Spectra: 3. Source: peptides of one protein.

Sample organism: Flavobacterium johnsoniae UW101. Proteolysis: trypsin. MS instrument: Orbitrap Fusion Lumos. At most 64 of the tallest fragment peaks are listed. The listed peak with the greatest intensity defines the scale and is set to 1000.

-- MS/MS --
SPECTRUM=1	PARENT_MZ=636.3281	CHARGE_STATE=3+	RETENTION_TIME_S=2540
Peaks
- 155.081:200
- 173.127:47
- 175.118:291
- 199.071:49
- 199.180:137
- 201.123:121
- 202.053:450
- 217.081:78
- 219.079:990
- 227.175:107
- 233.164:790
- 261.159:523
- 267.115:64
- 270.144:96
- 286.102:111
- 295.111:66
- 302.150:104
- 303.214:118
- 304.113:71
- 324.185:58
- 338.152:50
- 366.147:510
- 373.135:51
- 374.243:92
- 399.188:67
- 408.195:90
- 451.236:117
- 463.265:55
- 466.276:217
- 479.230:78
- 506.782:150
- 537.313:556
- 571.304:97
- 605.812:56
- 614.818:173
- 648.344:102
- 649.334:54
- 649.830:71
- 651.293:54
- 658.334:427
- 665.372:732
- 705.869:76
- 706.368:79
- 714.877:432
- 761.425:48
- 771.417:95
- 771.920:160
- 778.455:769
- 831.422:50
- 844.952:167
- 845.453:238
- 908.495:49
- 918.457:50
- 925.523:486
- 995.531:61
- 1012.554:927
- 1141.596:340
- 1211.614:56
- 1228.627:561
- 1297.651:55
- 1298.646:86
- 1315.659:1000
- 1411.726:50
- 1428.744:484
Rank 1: AM(ox)FILSSESFLQAYKR - very high, 99%
Identified fragments: y11 (1315.659), b2 (219.079), y8 (1012.554), int(FI-CO) (233.164), y6 (778.455), y5 (665.372), y10 (1228.627), y4 (537.313), int(FI) (261.159), b3 (366.147), y7 (925.523), y12 (1428.744), y12^2 (714.877), y11^2 (658.334), y9 (1141.596), y1 (175.118), y14^2 isotope (845.453), y3 (466.276), b2-CH4SO (155.081), y10^2 (614.818), y14^2 (844.952), y13^2 isotope (771.920), y8^2 (506.782), int(IL-CO) (199.180), int(LS) (201.123), y2 (303.214), a4 (451.236), int(SSE-H2O) (286.102), int(IL) (227.175), b3-CH4SO (302.150), y5-NH3 (648.344), y9^2 (571.304), y13^2 (771.417), int(FIL) (374.243), int(M(ox)FI) (408.195), y11-NH3 (1298.646), y12-NH3^2 (706.368), int(SE) (217.081), b4 (479.230), y12-H2O^2 (705.869), int(SSE) (304.113), y11-H2O^2 isotope (649.830), int(M(ox)F) (295.111), int(M(ox)F-CO) (267.115), y8-NH3 (995.531), y10-H2O^2 (605.812), y11-H2O (1297.651), y7^2 (463.265), y11-H2O^2 (649.334), b9-CH4SO (918.457), b8-CH4SO (831.422), y12-NH3 (1411.726), a3 (338.152), y7-NH3 (908.495), int(SE-H2O) (199.071), y6-NH3 (761.425), int(LS-CO) (173.127)

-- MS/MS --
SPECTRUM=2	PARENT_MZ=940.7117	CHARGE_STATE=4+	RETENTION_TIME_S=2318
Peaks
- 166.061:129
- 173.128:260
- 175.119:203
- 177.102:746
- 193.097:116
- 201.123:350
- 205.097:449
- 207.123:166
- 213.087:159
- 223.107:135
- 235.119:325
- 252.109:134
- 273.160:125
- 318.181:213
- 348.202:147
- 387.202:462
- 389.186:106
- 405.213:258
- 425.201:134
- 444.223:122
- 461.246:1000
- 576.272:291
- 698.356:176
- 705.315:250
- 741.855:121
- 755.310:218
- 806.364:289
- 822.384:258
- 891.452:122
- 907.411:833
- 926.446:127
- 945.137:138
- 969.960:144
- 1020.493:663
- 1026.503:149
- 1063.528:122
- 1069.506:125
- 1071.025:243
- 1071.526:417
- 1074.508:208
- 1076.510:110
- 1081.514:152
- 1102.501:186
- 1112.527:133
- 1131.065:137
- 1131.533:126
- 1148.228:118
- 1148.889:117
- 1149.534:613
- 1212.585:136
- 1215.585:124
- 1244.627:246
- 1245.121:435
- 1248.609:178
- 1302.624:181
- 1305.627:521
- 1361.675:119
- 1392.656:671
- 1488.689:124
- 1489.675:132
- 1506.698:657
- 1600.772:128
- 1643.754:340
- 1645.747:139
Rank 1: GFISLGYGDQPHPLHPSITVHNSGVEITTEDGASAR - very high, 99%
Identified fragments: y5 (461.246), y9 (907.411), a2 (177.102), y14 (1392.656), y10 (1020.493), y15 (1506.698), y11 (1149.534), y13 (1305.627), b4-H2O (387.202), b2 (205.097), y24^2 isotope (1245.121), y21^2 isotope (1071.526), int(IS) (201.123), y16 (1643.754), int(PH) (235.119), y6 (576.272), y8 (806.364), int(IS-CO) (173.128), y16^2 (822.384), b4 (405.213), y7 (705.315), y24^2 (1244.627), y21^2 (1071.025), b3 (318.181), y1 (175.119), y12 (1248.609), int(PH-CO) (207.123), y31^3 (1081.514), int(HPL) (348.202), int(HN) (252.109), y15-NH3 (1489.675), y11-H2O (1131.533), y15-H2O (1488.689), y5-NH3 (444.223), y26^2 (1361.675), y33^3 (1148.228)

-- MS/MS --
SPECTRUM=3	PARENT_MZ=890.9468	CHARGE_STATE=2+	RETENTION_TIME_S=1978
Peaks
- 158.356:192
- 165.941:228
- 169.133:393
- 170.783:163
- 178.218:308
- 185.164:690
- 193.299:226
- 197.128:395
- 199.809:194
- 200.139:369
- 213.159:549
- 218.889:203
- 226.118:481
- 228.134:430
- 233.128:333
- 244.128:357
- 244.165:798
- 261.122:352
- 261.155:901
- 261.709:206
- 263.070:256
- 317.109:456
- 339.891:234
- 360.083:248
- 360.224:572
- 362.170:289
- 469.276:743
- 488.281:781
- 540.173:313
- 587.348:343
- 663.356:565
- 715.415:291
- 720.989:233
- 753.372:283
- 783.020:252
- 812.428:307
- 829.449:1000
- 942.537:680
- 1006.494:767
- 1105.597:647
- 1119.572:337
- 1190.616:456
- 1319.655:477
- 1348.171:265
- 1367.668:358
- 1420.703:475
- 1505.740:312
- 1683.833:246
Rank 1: VLSNDM(ox)YINQVQVNK - very high, 99%
Identified fragments: y7 (829.449), y2 (261.155), y4 (488.281), a2 (185.164), y8 (942.537), y9 (1105.597), y3 (360.224), b2 (213.159), int(SND) (317.109), y11 (1367.668), y2-NH3 (244.128), y5 (587.348), int(NDM(ox)Y) (540.173), y7-NH3 (812.428), y6 (715.415)

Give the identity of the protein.
Peptidase subfamily M23B-like protein (Fjoh_1067, A5FL26).

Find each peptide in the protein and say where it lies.
VLSNDMYINQVQVNK (82-96), AMFILSSESFLQAYKR (125-140), GFISLGYGDQPHPLHPSITVHNSGVEITTEDGASAR (297-332).

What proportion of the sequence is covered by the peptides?
The coverage comes to 67 of 417 residues, or 16%.